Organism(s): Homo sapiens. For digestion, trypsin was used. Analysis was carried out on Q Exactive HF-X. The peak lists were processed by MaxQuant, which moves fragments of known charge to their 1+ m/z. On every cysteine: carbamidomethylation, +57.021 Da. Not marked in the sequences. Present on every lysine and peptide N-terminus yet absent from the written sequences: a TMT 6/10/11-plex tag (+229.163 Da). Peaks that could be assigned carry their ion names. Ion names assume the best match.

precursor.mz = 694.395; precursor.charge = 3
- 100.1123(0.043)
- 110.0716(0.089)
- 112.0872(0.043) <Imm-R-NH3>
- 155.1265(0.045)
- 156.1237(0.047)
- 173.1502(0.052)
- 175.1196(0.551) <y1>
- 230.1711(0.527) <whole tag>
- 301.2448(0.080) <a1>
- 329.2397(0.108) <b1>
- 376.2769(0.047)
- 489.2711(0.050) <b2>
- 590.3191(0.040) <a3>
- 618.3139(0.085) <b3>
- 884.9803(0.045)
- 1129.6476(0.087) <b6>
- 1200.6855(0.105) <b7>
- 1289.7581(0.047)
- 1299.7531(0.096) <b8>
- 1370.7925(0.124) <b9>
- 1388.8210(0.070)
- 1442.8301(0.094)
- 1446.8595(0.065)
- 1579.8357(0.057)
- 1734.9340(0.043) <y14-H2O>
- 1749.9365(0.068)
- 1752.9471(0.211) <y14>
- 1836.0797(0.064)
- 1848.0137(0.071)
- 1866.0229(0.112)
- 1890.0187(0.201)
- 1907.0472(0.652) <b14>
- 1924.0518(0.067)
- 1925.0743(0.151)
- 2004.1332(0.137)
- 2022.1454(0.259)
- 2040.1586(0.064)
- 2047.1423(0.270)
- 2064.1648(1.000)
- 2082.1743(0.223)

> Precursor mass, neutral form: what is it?
2080.163 Da; that is (m/z − 1.00728) times 3.

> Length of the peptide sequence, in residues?
15 residues long.

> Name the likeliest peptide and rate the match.
VCEGPKAVAAPRPDR 0.99

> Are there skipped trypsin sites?
Number missed: 1, directly after K6.